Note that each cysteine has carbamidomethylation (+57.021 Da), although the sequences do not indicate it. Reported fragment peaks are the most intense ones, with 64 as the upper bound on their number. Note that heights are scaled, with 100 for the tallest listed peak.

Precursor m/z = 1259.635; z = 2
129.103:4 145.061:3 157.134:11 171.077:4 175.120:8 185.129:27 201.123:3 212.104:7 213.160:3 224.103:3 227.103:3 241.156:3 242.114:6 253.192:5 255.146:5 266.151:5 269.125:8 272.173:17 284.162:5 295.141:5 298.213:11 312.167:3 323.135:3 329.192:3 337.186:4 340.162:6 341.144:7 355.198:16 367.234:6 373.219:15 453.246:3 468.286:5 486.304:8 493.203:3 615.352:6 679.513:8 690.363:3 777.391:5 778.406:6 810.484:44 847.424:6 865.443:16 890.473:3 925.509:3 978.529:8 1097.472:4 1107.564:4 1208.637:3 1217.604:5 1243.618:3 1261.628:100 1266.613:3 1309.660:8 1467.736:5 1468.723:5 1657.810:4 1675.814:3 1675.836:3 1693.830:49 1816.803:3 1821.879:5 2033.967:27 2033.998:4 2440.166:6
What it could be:
  ALLSTPNGAPEGTTTEISYEITPR, high
Explained intensity: 42%
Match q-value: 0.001
Protein match: Bromodomain adjacent to zinc finger domain protein 2A (BAZ2A, Q9UIF9)
Residues: 1617-1640
Order taken from the database: A1-L2, S4-N7, G8-A9, P10-E11, G12-T13
Ions assigned:
- 157.134: a2
- 175.120: y1
- 185.129: b2
- 255.146: y2-NH3
- 269.125: int(PNG)
- 272.173: y2
- 298.213: b3
- 340.162: int(PNGA)
- 367.234: b4-H2O
- 373.219: y3
- 468.286: b5-H2O
- 486.304: y4
- 615.352: y5
- 778.406: y6
- 847.424: y15 2+
- 865.443: y7
- 978.529: y8
- 1107.564: y9
- 1208.637: y10
- 1309.660: y11
- 1467.736: y13
- 1675.814: y15-H2O
- 1693.830: y15
- 1821.879: y17

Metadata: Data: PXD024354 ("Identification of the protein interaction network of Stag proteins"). This one is from Homo sapiens. Sample conditions: strain: HCT116 RAD21-mAID-mClover OsTIR1; material: chromatin-bound protein immunoprecipitate. Cleavage enzyme: trypsin. The instrument in this experiment was Q Exactive. These are deconvoluted peaks, so an ion of higher charge, the precursor included, can appear at its 1+ m/z.